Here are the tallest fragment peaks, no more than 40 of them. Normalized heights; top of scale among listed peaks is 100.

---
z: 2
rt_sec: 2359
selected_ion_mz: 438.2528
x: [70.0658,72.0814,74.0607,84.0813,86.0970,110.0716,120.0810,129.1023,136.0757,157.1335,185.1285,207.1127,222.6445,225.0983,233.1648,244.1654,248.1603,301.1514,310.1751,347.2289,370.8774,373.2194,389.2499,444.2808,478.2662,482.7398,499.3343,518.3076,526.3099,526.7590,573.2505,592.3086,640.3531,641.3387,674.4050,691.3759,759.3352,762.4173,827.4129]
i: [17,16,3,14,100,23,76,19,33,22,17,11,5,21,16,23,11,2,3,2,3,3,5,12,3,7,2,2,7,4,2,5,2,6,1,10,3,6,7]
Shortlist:
1. LAVNSFPK (99%)
Modified residues: none
Chemical formula: C41H66N10O11
Mass error: -0.2 ppm
Explained intensity: 63%
Cleavages seen: 5 of 7
From protein: WW domain-containing adapter protein with coiled-coil (Wac, Q924H7)
Location: 176-183
Protein's organism: Mus musculus
Observed mass: 874.491 Da
Residues whose order the peaks leave open: S5-F6, P7-K8
Fragment matches: Imm-L/I (86.10); Imm-F (120.08); y2 (244.17); a2 (157.13); y1-18 (129.10); Imm-P (70.07); b2 (185.13); Imm-V (72.08); Imm-K-17 (84.08); y6 (691.38); y7 (762.42); y5 (592.31); y4 (478.27); int(VNS) (301.15)
Likely co-fragmented peptide: FLSHWDHITR, charge 3, m/z 437.89; its peaks: y3 (389.25); y4 (526.31); y5 (641.34); y6 (827.41)

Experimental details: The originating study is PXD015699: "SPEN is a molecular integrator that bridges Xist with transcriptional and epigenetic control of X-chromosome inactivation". The sample material stems from Mus musculus. Experimental condition: material: nuclear extract; extract: GFP-trap immunoprecipitate. The peptides result from digestion with trypsin. Mass spectrometer: Q Exactive HF-X. Fragmentation method: HCD.